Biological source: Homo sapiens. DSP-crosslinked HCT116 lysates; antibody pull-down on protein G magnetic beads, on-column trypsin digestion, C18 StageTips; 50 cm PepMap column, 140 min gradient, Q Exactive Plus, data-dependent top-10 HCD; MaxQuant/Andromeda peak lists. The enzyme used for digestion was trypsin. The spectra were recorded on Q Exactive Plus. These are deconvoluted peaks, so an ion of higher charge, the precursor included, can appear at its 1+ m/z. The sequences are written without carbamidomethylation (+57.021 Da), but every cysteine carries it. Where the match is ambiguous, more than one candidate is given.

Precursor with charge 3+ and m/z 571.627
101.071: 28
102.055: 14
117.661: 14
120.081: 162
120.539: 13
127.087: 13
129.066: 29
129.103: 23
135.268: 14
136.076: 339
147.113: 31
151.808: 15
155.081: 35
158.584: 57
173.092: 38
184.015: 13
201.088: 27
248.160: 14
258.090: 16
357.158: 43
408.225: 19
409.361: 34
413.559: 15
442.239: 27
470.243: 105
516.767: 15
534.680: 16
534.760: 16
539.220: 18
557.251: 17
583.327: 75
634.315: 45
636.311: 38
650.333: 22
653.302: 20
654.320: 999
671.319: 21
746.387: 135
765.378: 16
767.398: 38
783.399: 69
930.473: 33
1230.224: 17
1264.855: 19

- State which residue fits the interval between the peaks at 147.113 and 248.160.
  The two peaks differ by 101.047; this matches threonine (T), residue mass 101.048.

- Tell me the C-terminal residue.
  Lysine, K.

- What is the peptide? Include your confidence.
  1) EAPCVLIYIPDGHTK | confident

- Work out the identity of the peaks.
  y1 at 147.113 | y2 at 248.160 | y4 at 442.239 | y6 at 654.320 | y7 at 767.398 | y8 at 930.473 | b2 at 201.088 | b7 at 783.399 | y1-H2O at 129.103 | y6-H2O at 636.311 | b5-H2O at 539.220 | a1 at 102.055 | a2 at 173.092 | internal-PC at 258.090 | internal-PCV at 357.158 | internal-PCVL at 470.243 | internal-PCVLI at 583.327 | internal-PCVLIY at 746.387 | Imm-Y at 136.076

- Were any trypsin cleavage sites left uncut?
  The peptide contains none.

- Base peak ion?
  m/z 654.320 is y6: the last 6 residues (PDGHTK), charge 1+.

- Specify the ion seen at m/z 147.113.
  The peak at m/z 147.113 comes from y1, that is, the last residue (K), charge 1+.